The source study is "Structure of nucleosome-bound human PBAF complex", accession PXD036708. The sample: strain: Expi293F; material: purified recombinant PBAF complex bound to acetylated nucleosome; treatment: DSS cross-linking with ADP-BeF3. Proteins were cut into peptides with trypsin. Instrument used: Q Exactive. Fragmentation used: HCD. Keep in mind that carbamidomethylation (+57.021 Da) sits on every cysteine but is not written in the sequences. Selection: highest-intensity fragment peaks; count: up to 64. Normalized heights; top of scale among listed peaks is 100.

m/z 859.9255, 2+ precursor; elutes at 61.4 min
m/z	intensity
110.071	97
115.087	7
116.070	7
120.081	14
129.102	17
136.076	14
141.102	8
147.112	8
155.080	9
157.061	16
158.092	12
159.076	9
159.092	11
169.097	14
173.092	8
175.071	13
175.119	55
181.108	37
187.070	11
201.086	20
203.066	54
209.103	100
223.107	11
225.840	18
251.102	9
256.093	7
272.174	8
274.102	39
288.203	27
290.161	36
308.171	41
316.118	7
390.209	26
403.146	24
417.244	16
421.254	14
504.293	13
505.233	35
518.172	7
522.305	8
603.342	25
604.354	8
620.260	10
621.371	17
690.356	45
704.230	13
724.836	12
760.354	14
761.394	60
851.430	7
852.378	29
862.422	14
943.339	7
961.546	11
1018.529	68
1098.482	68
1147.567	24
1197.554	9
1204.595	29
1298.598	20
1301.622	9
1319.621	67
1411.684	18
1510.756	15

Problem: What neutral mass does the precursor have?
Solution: 1717.836 Da [(m/z − 1.00728) × 2].

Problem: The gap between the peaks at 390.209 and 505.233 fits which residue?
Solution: Gap of 115.024 observed, consistent with residue mass 115.027 for aspartate (D).

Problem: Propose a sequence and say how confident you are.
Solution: HAVITVPAYFN[Deamidated]DSQR
Assignment confidence: very high, 99%

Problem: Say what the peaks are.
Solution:
- y(1), 175.119
- y(3), 390.209
- y(4), 505.233
- y(5), 620.260
- y(9), 1098.482
- y(10), 1197.554
- y(11), 1298.598
- y(12), 1411.684
- y(13), 1510.756
- b(2), 209.103
- b(3), 308.171
- b(4), 421.254
- b(5), 522.305
- b(6), 621.371
- y(1)-NH3, 158.092
- b(3)-H2O, 290.161
- b(5)-H2O, 504.293
- a(2), 181.108
- int PA-CO, 141.102
- int PA, 169.097
- int DS-CO, 175.071
- int DS, 203.066
- imm H, 110.071
- imm F, 120.081
- imm Y, 136.076

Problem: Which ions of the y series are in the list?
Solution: y1, y3, y4, y5, y9, y10, y11, y12 and y13.

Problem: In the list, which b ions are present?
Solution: b2, b3, b4, b5 and b6.

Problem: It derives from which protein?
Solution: Heat shock 70 kDa protein 6 (HSPA6, P17066), residues 143 to 157.

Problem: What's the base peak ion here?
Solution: The ion at m/z 209.103 is b(2), corresponding to the first 2 residues (HA), charge 1+.